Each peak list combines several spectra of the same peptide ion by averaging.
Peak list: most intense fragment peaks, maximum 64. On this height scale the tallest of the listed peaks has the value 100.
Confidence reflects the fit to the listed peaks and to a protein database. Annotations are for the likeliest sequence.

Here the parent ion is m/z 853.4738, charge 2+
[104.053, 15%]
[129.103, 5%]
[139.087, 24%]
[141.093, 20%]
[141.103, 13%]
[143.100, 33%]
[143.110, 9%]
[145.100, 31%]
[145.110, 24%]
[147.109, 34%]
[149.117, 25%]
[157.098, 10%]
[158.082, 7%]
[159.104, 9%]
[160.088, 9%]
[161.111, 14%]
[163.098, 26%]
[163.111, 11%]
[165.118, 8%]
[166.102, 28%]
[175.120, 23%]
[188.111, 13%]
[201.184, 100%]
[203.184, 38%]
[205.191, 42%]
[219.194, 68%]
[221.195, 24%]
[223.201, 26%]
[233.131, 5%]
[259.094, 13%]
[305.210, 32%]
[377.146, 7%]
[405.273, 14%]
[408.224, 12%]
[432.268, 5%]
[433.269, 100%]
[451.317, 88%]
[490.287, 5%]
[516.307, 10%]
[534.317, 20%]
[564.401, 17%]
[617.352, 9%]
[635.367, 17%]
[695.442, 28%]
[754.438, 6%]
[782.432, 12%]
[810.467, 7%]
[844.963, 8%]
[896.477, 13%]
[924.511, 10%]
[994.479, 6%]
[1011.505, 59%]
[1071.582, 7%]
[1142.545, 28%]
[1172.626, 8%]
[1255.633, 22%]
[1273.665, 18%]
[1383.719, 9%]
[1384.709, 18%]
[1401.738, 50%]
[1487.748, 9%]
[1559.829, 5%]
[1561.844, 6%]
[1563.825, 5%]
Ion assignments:
| m/z | ion |
|---|---|
| 104.053 | imm M |
| 305.210 | tag ion |
| 377.146 | int(FND) |
| 405.273 | a1 |
| 433.269 | b1 |
| 451.317 | y1 |
| 516.307 | b2-H2O |
| 534.317 | b2 |
| 564.401 | y2 |
| 617.352 | b3-H2O |
| 635.367 | b3 |
| 695.442 | y3 |
| 754.438 | a4 |
| 782.432 | b4 |
| 810.467 | y4 |
| 844.963 | precursor-NH3++ |
| 896.477 | b5 |
| 924.511 | y5 |
| 994.479 | b6-NH3 |
| 1011.505 | b6 |
| 1071.582 | y6 |
| 1142.545 | b7 |
| 1172.626 | y7 |
| 1255.633 | b8 |
| 1273.665 | y8 |
Peptide call: (+304.21)-QTTFNDMIK(+304.21), probability 99%
Explained intensity: 41%
Source protein: Purine nucleoside phosphorylase DeoD-type (deoD, P0ABP8)
Location: 219-227
Stretches of unproven order: none

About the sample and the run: The sample was sourced from Escherichia coli. The fragmentation method was HCD.